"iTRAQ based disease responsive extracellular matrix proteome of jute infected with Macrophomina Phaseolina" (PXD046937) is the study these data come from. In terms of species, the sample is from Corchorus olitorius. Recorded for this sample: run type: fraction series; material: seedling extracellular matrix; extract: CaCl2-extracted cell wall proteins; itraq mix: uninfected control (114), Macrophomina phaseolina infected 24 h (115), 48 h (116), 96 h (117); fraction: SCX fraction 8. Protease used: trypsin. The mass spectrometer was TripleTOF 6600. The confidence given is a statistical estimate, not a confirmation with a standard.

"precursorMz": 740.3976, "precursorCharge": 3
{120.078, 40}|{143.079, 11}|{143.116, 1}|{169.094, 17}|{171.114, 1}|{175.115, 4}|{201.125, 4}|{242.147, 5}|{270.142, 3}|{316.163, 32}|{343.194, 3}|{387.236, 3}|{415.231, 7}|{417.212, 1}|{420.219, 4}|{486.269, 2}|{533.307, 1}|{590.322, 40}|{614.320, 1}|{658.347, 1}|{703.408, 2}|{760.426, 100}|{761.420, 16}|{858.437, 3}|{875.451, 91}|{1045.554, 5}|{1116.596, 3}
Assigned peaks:
120.078: imm(F)
761.420: y7
242.147: b2
343.194: b3
486.269: y9-NH3++
614.320: y6-H2O
Best match: IQTNLQFWLSRAEGSNARK (tentative); or KPLGRTPQM[Oxidation]DRSVINATYR (speculative)
Neutral mass: 2218.171 Da